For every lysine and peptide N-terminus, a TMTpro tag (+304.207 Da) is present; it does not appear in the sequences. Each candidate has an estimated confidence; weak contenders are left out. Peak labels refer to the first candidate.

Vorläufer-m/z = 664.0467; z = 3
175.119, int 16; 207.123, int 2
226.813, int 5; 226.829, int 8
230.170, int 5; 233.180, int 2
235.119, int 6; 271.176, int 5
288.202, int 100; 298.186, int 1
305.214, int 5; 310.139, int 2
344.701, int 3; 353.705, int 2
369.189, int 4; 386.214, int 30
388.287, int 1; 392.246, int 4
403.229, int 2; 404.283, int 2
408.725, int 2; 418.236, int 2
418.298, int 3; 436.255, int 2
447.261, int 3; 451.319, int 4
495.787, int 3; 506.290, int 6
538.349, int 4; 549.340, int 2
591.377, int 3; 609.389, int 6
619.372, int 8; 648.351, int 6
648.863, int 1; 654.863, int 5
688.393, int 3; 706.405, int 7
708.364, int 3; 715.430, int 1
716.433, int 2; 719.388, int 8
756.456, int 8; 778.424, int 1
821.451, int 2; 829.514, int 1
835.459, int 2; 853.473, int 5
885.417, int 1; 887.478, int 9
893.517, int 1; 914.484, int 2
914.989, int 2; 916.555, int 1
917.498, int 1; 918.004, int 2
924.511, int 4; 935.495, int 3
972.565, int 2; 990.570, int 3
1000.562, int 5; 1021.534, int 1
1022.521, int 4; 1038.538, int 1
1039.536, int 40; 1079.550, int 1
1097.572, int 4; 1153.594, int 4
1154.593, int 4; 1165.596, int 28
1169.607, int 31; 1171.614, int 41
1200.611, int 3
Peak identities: {"887.478": "b6", "719.388": "b4", "756.456": "y4", "609.389": "y3", "648.351": "b3", "1000.562": "b7", "305.214": "whole tag", "451.319": "y1", "538.349": "y2", "990.570": "y6", "495.787": "y6++", "591.377": "y3-H2O", "447.261": "y5++", "972.565": "y6-H2O", "404.283": "b1", "893.517": "y5"}
Interpretation: VEDAPAIPHFASK
ID confidence: 90%
Modified residues: only the fixed ones
Calculated mass: 1989.1181 Da
Precursor mass error: +0.1 ppm
Bond coverage: 10 of 12
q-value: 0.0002
Protein: NmrA-like domain-containing protein (Bd2669, Q6MJU9)
Protein positions: 98-110
Organism: Bdellovibrio bacteriovorus
Measured neutral mass: 1989.118 Da
Order not shown by the fragments: E2-D3, P5-A6
Looks chimeric with: SNLSFADLR, charge 2, m/z 663.87; its peaks: y1 175.119, y2 288.202, y3 403.229, b2 506.290, b3 619.372, b4 706.405, y6 708.364, y7 821.451, b5 853.473, b6 924.511, y8 935.495, b7 1039.536

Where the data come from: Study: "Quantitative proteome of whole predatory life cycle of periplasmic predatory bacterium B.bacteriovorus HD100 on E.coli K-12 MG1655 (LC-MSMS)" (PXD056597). The material is from Bdellovibrio bacteriovorus HD100. Recorded for this sample: strain: HD100 and K-12 MG1655; material: cell pellet; genotype: wild type; medium: Ca/HEPES buffer. Enzymatic digestion was performed using trypsin. Instrument: Orbitrap Fusion Lumos.